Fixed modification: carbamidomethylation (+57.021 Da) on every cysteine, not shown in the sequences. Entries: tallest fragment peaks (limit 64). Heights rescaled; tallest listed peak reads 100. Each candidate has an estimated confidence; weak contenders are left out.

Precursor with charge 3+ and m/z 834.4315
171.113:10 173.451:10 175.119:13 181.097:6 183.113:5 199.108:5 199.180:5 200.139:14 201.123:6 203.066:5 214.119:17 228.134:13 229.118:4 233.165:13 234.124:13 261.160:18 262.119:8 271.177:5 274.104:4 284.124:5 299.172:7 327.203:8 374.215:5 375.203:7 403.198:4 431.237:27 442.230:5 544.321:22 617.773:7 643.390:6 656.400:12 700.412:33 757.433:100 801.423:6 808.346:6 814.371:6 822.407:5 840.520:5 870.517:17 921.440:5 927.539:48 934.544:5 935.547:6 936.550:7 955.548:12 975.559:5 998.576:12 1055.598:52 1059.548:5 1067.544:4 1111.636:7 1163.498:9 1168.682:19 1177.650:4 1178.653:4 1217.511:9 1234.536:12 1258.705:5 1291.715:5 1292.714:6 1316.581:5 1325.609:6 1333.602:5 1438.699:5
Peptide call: VNLDSNNGFSDAVLGAGIGGVLGAQR (very strong)
Monoisotopic mass: 2500.2670 Da
Mass error: +2.3 ppm
Cleavages seen: 18 of 25
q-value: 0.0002
Protein match: Complement resistance protein TraT (HMPREF0397_0203, D5RAG8)
Position in protein: 105-130
Taxon: Fusobacterium nucleatum
Precursor neutral mass: 2500.273 Da
Peaks accounted for:
y8: 757.433
y12: 1055.598
y10: 927.539
y7: 700.412
y4: 431.237
y5: 544.321
y13: 1168.682
b2: 214.119
y9: 870.517
internal NL-CO: 200.139
y1: 175.119
internal NL: 228.134
y11: 998.576
b12: 1234.536
internal AV: 171.113
b11: 1163.498
b12-NH3: 1217.511
b3: 327.203
internal LGAG: 299.172
y6: 643.390
b8: 814.371
internal LD-CO: 201.123
b4: 442.230
y3: 374.215
internal DS: 203.066
b13: 1333.602
b13-NH3: 1316.581
internal SDA: 274.104
internal LD: 229.118

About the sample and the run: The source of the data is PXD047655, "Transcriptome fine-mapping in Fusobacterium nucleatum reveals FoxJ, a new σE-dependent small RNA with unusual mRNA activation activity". Sampled organism(s): Fusobacterium nucleatum subsp. nucleatum ATCC 23726. The sample: strain: ATCC 23726; material: cells; genome: NZ_CP028109.1. The digesting enzyme was trypsin. Spectra were acquired by HCD fragmentation; the instrument was Orbitrap Fusion.